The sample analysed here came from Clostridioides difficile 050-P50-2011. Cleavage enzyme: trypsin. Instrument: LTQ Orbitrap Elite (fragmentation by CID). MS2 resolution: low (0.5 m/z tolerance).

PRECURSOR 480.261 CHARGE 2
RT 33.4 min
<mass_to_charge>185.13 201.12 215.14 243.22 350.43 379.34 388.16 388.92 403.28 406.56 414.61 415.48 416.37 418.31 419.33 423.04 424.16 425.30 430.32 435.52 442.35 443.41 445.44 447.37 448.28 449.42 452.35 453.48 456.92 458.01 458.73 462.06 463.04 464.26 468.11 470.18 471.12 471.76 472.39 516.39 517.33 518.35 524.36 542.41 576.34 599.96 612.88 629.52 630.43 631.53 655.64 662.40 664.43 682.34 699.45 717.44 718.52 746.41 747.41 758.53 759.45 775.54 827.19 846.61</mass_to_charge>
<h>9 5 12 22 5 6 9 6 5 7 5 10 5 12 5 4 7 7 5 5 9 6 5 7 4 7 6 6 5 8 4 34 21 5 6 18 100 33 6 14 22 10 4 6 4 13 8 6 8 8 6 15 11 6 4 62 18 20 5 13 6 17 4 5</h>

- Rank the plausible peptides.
  1. LESLVENR, almost certain

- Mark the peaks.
    471.12 precursor-H2O(2+)
  717.44 y6
  517.33 y4
  243.22 b2
  718.52 y6+i
  215.14 a2
  418.31 y3
  518.35 y4+i
  630.43 y5
  425.30 b4-H2O
  542.41 b5
  846.61 y7
  524.36 b5-H2O
  699.45 y6-H2O

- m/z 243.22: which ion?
  m/z 243.22 represents b2, namely the first 2 residues (LE), charge 1+.

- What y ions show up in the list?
  y3, y4, y5, y6 and y7.